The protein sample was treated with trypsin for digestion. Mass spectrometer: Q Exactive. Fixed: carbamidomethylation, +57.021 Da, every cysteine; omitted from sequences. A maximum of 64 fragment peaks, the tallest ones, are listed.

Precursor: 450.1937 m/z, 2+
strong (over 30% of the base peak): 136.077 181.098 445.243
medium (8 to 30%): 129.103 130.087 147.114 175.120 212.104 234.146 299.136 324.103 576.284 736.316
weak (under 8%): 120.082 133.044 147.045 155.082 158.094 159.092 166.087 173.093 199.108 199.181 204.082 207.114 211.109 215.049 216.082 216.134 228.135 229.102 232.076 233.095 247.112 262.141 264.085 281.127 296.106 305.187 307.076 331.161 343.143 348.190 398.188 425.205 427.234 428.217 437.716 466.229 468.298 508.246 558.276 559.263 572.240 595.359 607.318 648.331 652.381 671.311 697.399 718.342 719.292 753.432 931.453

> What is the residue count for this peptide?
It has 7 residues.

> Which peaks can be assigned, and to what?
147.114 = y1 +K, 234.146 = y2 +S, 348.190 = y3 +N, 445.243 = y4 +P, 576.284 = y5 +M, 736.316 = y6 +C, 324.103 = b2 +YC, 129.103 = y1-H2O, 130.087 = y1-NH3, 216.134 = y2-H2O, 331.161 = y3-NH3, 427.234 = y4-H2O, 428.217 = y4-NH3, 558.276 = y5-H2O, 559.263 = y5-NH3, 719.292 = y6-NH3, 296.106 = a2, 212.104 = internal-PN, 229.102 = internal-MP, 281.127 = internal-PNS-H2O, 299.136 = internal-PNS, 343.143 = internal-MPN, 133.044 = immonium C(cam), 136.077 = immonium Y

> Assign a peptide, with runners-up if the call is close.
YCMPNSK, 0.99

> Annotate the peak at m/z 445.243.
m/z 445.243 is identified as y4, representing the last 4 residues (PNSK), charge 1+.

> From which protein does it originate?
ATP-dependent Clp protease proteolytic subunit 3, chloroplastic (CLPP3, Q9SXJ6), residues 179 to 185; it is shared, with other genes numbering 1.